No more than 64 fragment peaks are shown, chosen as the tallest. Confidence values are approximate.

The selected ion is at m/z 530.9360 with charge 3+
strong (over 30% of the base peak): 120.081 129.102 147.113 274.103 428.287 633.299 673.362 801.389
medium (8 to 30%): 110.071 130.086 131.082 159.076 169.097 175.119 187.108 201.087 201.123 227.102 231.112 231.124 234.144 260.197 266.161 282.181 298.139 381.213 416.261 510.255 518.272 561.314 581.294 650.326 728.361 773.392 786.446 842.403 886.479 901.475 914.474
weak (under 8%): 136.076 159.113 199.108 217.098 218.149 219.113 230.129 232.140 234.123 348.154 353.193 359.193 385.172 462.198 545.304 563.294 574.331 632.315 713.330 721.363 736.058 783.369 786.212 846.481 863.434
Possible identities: {"KHPEASVNFAEFSK": 0.99}
Modifications: none | Elemental formula: C72H107N19O22 | Theoretical neutral mass: 1589.7838 Da | Backbone bonds with an ion: 10 of 13 | Measured neutral mass: 1589.786 Da | Residues whose order the peaks leave open: K1-H2, P3-A5
Fragment assignments: 147.11 y1 +K, 234.14 y2 +S, 381.21 y3 +F, 510.26 y4 +E, 581.29 y5 +A, 728.36 y6 +F, 842.40 y7 +N, 266.16 b2 +KH, 563.29 b5 +PEA, 650.33 b6 +S, 863.43 b8 +VN, 129.10 y1-H2O, 130.09 y1-NH3, 632.32 b6-H2O, 633.30 b6-NH3, 298.14 internal PEA, 348.15 internal FAE, 385.17 internal PEAS, 462.20 internal NFAE, 110.07 Imm-H, 120.08 Imm-F

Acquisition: The analysed material came from Sparus aurata. Recorded for this sample: material: liver; trial: overcrowding; time: 54 days. Digestion enzyme: trypsin. The mass spectrometer was Q Exactive.